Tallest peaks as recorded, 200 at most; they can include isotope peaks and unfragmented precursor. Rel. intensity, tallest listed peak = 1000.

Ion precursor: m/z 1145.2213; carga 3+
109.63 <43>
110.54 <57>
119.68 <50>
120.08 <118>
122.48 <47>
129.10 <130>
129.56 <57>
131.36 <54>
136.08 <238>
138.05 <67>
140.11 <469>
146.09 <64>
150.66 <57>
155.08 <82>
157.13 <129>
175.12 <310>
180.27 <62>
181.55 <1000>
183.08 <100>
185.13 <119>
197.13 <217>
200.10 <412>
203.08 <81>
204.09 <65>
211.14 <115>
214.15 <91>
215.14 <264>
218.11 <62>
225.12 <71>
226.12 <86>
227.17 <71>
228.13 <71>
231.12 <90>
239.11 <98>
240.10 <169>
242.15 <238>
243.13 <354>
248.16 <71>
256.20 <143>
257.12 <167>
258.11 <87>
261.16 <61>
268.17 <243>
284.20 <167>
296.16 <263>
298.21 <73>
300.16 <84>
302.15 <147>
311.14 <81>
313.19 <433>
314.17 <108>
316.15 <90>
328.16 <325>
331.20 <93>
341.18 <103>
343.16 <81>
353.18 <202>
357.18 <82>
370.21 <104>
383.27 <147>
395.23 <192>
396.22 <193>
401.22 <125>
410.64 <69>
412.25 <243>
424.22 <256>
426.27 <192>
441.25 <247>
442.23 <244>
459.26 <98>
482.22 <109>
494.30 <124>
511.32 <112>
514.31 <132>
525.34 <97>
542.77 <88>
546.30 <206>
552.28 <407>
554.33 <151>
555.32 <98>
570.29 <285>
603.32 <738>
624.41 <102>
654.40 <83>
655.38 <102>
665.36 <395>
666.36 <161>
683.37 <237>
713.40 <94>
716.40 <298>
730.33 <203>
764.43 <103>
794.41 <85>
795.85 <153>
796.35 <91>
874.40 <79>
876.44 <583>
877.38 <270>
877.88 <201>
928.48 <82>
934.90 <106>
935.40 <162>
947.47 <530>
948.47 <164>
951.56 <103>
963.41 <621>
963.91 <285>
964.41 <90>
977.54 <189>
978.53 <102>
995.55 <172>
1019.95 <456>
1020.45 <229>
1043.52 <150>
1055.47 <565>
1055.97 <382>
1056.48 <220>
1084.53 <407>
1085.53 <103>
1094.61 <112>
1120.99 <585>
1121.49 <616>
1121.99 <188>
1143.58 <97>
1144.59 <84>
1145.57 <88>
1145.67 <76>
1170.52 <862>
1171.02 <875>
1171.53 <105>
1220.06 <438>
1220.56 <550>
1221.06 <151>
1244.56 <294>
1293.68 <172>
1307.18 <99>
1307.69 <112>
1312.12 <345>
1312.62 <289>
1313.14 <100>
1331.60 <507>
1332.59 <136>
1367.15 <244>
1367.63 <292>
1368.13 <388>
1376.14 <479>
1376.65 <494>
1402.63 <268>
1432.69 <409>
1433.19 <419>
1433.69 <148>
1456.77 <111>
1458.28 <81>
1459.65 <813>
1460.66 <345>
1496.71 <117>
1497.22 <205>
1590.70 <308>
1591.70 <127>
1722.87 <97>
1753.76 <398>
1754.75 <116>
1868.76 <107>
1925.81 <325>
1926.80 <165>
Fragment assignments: 175.12 is y1 +R, 546.30 is y5, 603.32 is y6 +G, 716.40 is y7 +I, 876.44 is y8 +C(+57.02), 947.47 is y9 +A, 1084.53 is y10 +H, 542.77 is y10²⁺, 1244.56 is y11 +C(+57.02), 1331.60 is y12 +S, 1402.63 is y13 +A, 1459.65 is y14 +G, 730.33 is y14²⁺, 1590.70 is y15 +M, 795.85 is y15²⁺, 1753.76 is y16 +Y, 877.38 is y16²⁺, 934.90 is y17²⁺ +D, 1925.81 is y18 +G, 963.41 is y18²⁺, 1019.95 is y19²⁺ +L, 1055.47 is y20²⁺ +A, 1120.99 is y21²⁺ +M, 1170.52 is y22²⁺ +V, 1220.06 is y23²⁺ +V, 1312.12 is y24²⁺ +K(+56.03), 1376.14 is y25²⁺ +Q, 1432.69 is y26²⁺ +I, 1496.71 is y27²⁺ +Q, 243.13 is b2 +EL, 314.17 is b3 +A, 442.23 is b4 +Q, 570.29 is b5 +Q, 683.37 is b6 +I, 995.55 is b8 +QK(+56.03), 1094.61 is b9 +V, 1367.15 is y25-H2O²⁺, 1367.63 is y25-NH3²⁺, 225.12 is b2-H2O, 296.16 is b3-H2O, 424.22 is b4-H2O, 552.28 is b5-H2O, 665.36 is b6-H2O, 977.54 is b8-H2O, 978.53 is b8-NH3, 1043.52 is b19-NH3²⁺, 215.14 is a2, 655.38 is a6, 157.13 is int(LA-CO), 185.13 is int(LA), 200.10 is int(AQ), 203.08 is int(MA), 214.15 is int(QI-CO), 228.13 is int(IGG), 231.12 is int(VM), 242.15 is int(QI), 256.20 is int(K(+56.03)V-CO), 257.12 is int(QQ), 284.20 is int(K(+56.03)V), 302.15 is int(VMA), 313.19 is int(QK(+56.03)), 328.16 is int(AQQ), 357.18 is int(ALGD), 370.21 is int(QQI), 383.27 is int(K(+56.03)VV), 401.22 is int(VVMA), 412.25 is int(QK(+56.03)V), 426.27 is int(IQK(+56.03)), 441.25 is int(LAQQ), 482.22 is int(HAC(+57.02)I), 511.32 is int(QK(+56.03)VV), 514.31 is int(K(+56.03)VVM), 525.34 is int(IQK(+56.03)V), 554.33 is int(QIQK(+56.03)), 136.08 is Imm-Y, 796.35 is y15²⁺ isotope, 877.88 is y16²⁺ isotope, 935.40 is y17²⁺ isotope, 948.47 is y9 isotope, 963.91 is y18²⁺ isotope, 964.41 is y18²⁺ 2nd isotope, 1020.45 is y19²⁺ isotope, 1055.97 is y20²⁺ isotope, 1056.48 is y20²⁺ 2nd isotope, 1121.49 is y21²⁺ isotope, 1121.99 is y21²⁺ 2nd isotope, 1171.02 is y22²⁺ isotope, 1171.53 is y22²⁺ 2nd isotope, 1220.56 is y23²⁺ isotope, 1221.06 is y23²⁺ 2nd isotope, 1312.62 is y24²⁺ isotope, 1332.59 is y12 isotope, 1368.13 is y25-NH3²⁺ isotope, 1376.65 is y25²⁺ isotope, 1433.19 is y26²⁺ isotope, 1433.69 is y26²⁺ 2nd isotope, 1460.66 is y14 isotope, 1497.22 is y27²⁺ isotope, 1591.70 is y15 isotope, 1754.75 is y16 isotope
Sequence: ELAQQIQK(+56.03)VVMALGDYMGASC(+57.02)HAC(+57.02)IGGTNVR
Reliability: 90%
Formula: C144H237N43O46S4; Error: +0.3 ppm; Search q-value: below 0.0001; Source protein: Eukaryotic initiation factor 4A-I (EIF4A1, P60842); Organism: Homo sapiens; Neutral mass: 3432.642 Da; Order not shown by the fragments: E1-L2, G27-V30

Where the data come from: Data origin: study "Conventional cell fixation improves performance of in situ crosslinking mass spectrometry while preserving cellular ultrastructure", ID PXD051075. The study's record names Escherichia coli and Homo sapiens. Sample conditions: strain: A549; material: cells; treatment: 4% formaldehyde fixation; dose: 1 mM labeling reagent; time: 30 min labeling; medium: Ham's F-12K with 10% FBS. The protease used was trypsin. MS2 spectra: HCD, acquired on Orbitrap Eclipse.